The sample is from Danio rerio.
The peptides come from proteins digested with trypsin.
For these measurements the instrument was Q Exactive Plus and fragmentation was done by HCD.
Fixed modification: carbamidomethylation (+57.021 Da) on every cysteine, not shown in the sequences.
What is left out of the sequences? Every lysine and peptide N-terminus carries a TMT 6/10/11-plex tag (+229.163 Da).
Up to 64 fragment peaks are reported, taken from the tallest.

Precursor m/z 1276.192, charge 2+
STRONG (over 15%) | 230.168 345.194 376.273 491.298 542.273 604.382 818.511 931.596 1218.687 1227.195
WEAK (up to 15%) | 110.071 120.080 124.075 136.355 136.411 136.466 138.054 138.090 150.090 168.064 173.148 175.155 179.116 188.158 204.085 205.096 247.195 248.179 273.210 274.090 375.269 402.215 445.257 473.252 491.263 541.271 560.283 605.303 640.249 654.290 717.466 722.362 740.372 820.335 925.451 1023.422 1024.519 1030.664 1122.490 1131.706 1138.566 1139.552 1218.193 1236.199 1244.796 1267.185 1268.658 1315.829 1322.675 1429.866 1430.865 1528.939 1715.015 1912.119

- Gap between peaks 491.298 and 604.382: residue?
  They sit 113.084 apart, and that matches leucine or isoleucine (L/I) (residue mass 113.084).

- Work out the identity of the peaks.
  - 376.273: y_1
- 491.298: y_2
- 604.382: y_3
- 717.466: y_4
- 818.511: y_5
- 931.596: y_6
- 1030.664: y_7
- 1131.706: y_8
- 1244.796: y_9
- 1315.829: y_10
- 1429.866: y_11
- 1528.939: y_12
- 1912.119: y_16
- 345.194: b_1
- 402.215: b_2
- 473.252: b_3
- 640.249: b_4
- 1023.422: b_8
- 1122.490: b_9
- 542.273: b_4-98
- 740.372: b_6-98
- 820.335: b_6-18
- 925.451: b_8-98
- 1024.519: b_9-98
- 1138.566: b_10-98
- 1322.675: b_12-98
- 445.257: a_3
- 1227.195: precursor-98(2+)
- 1267.185: precursor-18(2+)
- 230.168: whole tag
- 1430.865: y_11 iso1

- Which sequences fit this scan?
  DGAS[Phospho]PTGQVNAITVLTLLDK
Conf.: 99%

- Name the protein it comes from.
  Caveolae-associated protein 2b (cavin2b, F1R665), residues 70 to 89.

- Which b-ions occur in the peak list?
  b1, b2, b3, b4, b8 and b9.

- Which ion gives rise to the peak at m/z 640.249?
  For m/z 640.249, the assignment is b_4: the first 4 residues (DGAS), charge 1+.